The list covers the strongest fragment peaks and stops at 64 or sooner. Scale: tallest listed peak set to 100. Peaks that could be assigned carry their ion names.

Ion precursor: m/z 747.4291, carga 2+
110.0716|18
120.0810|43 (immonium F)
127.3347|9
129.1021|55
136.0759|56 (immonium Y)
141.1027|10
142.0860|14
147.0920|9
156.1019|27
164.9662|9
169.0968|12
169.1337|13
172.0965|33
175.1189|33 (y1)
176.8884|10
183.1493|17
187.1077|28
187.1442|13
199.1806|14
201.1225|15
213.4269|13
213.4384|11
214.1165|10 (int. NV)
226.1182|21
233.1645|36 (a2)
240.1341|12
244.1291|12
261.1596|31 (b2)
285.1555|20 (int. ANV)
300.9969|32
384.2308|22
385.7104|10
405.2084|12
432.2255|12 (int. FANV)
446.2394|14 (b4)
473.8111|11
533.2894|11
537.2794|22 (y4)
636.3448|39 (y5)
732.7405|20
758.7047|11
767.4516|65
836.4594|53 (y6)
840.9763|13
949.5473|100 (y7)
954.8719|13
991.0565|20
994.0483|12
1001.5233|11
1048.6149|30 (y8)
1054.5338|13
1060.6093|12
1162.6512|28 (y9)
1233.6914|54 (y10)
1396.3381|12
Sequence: IFANVLK[Lactyl]VQYAR
Conf.: strong
Mods: lactylation on K7
Precursor error: +2.3 ppm
Intensity explained: 46%
Protein: Trifunctional enzyme subunit alpha, mitochondrial (LOC113206808, A0A6J1SCD5)

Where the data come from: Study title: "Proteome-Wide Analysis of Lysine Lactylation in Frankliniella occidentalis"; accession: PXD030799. organism=Frankliniella sp. BIOUG14947-G11. Survey of lysine lactylation across the proteome of the western flower thrips, a vector of plant viruses. Whole thrips proteins were digested and lactylated peptides were enriched with an anti-lactyllysine antibody; there are no experimental groups. Enzyme: trypsin. Fragmentation by HCD; spectra measured on Q Exactive HF.